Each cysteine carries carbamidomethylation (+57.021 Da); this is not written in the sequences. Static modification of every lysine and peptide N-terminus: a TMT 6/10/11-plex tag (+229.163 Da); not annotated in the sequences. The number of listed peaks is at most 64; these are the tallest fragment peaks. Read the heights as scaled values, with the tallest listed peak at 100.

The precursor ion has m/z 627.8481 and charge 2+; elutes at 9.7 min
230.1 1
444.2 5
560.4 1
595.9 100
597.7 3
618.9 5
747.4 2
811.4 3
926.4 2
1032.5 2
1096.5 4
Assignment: VDSSM[Oxidation]NK, fairly high, 90%
PTMs: oxidation on M5
Calculated mass: 1253.6691 Da
Precursor mass error: +10.0 ppm
Intensity explained: 14%
Protein match: Osmotically-inducible protein Y (osmY, P0AFH8)
Location: 43-49
Observed mass: 1253.682 Da
Assigned peaks:
m/z 618.9: precursor-H2O^2
m/z 444.2: b2
m/z 811.4: y5
m/z 747.4: b5-H2O
m/z 926.4: y6

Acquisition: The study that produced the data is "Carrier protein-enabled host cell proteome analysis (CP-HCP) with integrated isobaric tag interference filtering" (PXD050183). This one is from Escherichia coli. Sample conditions: strain: DH5-alpha; material: cell lysate digest; medium: LB broth. Proteolysis was carried out with trypsin. Spectra were recorded on Orbitrap Fusion using CID fragmentation. Low-resolution MS/MS; allow 0.5 m/z on fragment masses.